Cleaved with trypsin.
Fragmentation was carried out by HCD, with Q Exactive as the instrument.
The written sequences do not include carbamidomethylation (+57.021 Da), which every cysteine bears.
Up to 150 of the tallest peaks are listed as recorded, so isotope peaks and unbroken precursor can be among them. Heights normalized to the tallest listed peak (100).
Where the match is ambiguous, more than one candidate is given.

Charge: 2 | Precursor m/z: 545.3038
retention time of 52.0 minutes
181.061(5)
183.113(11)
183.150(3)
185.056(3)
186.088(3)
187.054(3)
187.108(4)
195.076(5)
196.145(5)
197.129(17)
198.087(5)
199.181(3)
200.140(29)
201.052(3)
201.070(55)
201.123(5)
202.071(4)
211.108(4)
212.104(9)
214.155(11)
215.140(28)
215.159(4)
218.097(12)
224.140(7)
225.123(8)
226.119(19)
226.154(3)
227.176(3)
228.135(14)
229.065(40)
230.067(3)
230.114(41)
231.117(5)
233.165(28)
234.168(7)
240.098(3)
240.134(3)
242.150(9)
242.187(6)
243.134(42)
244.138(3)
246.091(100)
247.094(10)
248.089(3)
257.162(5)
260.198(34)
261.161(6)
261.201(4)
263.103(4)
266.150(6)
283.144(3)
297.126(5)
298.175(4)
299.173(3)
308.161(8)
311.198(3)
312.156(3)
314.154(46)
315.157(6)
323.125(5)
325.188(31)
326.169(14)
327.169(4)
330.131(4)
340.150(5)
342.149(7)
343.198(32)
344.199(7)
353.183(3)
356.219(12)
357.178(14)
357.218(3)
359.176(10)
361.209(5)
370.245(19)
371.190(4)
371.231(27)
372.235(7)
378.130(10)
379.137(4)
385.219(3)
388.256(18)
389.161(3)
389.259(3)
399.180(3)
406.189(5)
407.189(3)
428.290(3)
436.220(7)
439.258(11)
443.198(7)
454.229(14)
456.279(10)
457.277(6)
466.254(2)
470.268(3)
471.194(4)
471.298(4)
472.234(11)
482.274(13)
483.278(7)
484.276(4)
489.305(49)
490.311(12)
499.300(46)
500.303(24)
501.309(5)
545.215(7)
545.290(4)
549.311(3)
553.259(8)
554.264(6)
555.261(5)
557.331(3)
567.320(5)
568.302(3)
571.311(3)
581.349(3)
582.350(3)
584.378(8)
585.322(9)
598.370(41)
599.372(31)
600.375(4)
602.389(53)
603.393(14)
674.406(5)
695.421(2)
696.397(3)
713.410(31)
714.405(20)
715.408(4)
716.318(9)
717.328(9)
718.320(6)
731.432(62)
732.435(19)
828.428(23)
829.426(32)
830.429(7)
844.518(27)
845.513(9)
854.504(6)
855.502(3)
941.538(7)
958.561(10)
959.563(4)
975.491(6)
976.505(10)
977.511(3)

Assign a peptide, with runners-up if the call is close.
MNIELTQLK
Match probability: 0.99

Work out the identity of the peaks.
y2 (260.198) | y3 (388.256) | y4 (489.305) | y5 (602.389) | y6 (731.432) | y7 (844.518) | y8 (958.561) | b2 (246.091) | b3 (359.176) | y2-H2O (242.187) | y3-H2O (370.245) | y3-NH3 (371.231) | y4-H2O (471.298) | y5-H2O (584.378) | y6-NH3 (714.405) | y6-H2O²⁺ (357.218) | y8-NH3 (941.538) | b2-NH3 (229.065) | b3-NH3 (342.149) | b4-NH3 (471.194) | a2 (218.097) | int LTQ-H2O (325.188) | int LTQ (343.198) | int IEL (356.219) | int NIE (357.178) | b2-NH3 iso1 (230.067) | b2 iso1 (247.094) | y2 iso1 (261.201) | int LTQ iso1 (344.199) | y3-NH3 iso1 (372.235) | y3 iso1 (389.259) | y4 iso1 (490.311) | y5 iso1 (603.393) | y6-NH3 iso1 (715.408) | y6 iso1 (732.435) | y8 iso1 (959.563)

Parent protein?
Intermembrane lipid transfer protein VPS13C (VPS13C, Q709C8), residues 1807 to 1815.

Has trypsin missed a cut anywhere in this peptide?
No.